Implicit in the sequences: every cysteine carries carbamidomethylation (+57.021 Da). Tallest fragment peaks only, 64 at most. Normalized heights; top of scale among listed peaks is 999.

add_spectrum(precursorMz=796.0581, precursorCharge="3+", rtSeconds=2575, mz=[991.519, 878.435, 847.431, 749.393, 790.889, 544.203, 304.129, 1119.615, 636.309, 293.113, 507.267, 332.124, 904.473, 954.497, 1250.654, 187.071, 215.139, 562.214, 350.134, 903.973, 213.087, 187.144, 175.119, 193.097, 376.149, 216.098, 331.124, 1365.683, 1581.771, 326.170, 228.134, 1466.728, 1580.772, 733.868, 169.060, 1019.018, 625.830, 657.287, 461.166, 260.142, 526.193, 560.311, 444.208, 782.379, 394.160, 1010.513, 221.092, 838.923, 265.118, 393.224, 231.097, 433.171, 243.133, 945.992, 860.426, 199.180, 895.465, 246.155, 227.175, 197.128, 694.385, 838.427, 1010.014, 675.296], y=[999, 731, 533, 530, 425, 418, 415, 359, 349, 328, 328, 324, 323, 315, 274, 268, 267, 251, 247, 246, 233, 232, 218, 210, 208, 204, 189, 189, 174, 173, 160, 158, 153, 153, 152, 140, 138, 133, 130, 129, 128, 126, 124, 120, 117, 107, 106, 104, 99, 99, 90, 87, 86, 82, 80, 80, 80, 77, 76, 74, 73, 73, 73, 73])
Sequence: no peptide assigned

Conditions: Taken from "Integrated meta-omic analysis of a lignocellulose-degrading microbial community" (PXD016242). Sample conditions: organism: SEM1b microbial consortium (Ruminiclostridium thermocellum, Coprothermobacter proteolyticus, Methanothermobacter thermautotrophicus and others); material: cells from culture; medium: spruce cellulose medium; time: 18 h. Enzymatic digestion was performed using trypsin. The measurements used Q Exactive as the mass spectrometer and HCD for fragmentation.